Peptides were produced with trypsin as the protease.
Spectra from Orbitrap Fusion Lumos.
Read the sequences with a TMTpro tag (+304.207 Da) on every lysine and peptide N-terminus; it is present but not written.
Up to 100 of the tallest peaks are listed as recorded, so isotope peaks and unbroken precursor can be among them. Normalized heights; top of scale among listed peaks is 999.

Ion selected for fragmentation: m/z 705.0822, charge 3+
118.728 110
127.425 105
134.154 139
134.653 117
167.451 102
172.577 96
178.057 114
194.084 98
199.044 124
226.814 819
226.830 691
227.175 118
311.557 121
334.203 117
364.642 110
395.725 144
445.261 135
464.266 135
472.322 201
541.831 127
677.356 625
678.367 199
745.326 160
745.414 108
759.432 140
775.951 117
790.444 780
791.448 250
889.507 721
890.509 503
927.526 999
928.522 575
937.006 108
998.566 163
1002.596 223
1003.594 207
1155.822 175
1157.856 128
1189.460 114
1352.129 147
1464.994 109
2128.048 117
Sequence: WADLVILAPATADLIAR
Match confidence: 99%
Runners-up: -
Modifications: only the fixed ones; Formula: C92[13C]7H162N22[15N]2O26; Monoisotopic mass: 2112.2268 Da; Share of listed intensity explained: 56%; Bond coverage: 8 of 16; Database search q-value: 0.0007; Observed mass: 2112.225 Da
Marked peaks: [(472.322, "y4"), (759.432, "y7"), (927.526, "y9"), (464.266, "y9^2"), (998.566, "y10"), (677.356, "b3"), (790.444, "b4"), (889.507, "b5"), (1002.596, "b6"), (227.175, "internal IL"), (134.154, "reporter"), (791.448, "b4 iso1"), (890.509, "b5 iso1"), (928.522, "y9 iso1"), (1003.594, "b6 iso1")]